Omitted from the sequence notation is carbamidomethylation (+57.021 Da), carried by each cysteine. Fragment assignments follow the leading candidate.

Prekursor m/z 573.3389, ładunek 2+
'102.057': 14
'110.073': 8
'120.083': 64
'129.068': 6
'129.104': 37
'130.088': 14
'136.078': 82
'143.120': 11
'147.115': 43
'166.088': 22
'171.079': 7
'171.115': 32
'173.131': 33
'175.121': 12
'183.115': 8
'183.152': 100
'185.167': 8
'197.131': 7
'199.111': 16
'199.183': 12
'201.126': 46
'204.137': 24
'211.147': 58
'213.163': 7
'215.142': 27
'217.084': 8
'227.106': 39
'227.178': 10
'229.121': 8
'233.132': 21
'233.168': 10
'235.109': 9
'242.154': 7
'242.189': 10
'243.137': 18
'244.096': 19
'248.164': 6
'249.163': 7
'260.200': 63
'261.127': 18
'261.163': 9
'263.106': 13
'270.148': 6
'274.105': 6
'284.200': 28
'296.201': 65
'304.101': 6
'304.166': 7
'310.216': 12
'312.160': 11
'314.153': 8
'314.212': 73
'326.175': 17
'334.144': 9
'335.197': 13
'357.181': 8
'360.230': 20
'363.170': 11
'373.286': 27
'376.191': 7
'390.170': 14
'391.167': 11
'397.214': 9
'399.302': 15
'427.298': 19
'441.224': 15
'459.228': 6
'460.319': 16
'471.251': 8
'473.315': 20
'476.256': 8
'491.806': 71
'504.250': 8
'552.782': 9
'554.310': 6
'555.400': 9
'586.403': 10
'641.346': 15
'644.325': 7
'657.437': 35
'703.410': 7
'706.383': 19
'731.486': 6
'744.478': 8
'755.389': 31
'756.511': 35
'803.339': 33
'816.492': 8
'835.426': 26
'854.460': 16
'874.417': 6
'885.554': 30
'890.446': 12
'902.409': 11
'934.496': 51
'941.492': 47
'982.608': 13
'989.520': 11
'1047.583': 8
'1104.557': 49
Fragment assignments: y1 (147.115), y2 (204.137), y4 (360.230), y5 (473.315), y6 (586.403), y7 (657.437), y8 (756.511), y9 (885.554), y10 (982.608), y10²⁺ (491.806), b2 (261.127), b3 (390.170), y1-H2O (129.104), y1-NH3 (130.088), a2 (233.132), VAI internal (284.200), PEV internal (326.175), PEVA internal (397.214), imm(E) (102.057), imm(Y) (136.078)
Proposed sequence: YPEVAILGVGK 99%
Formula: C54H88N12O15
Calculated mass: 1144.6492 Da
Error: +12.2 ppm
Matched intensity: 27%
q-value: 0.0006
Measured neutral mass: 1144.663 Da
Residues whose order the peaks leave open: G8-V9

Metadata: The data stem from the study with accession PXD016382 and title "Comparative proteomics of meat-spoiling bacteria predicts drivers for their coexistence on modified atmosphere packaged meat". The proteins underwent trypsin digestion. The measurements used Q Exactive HF-X as the mass spectrometer and HCD for fragmentation.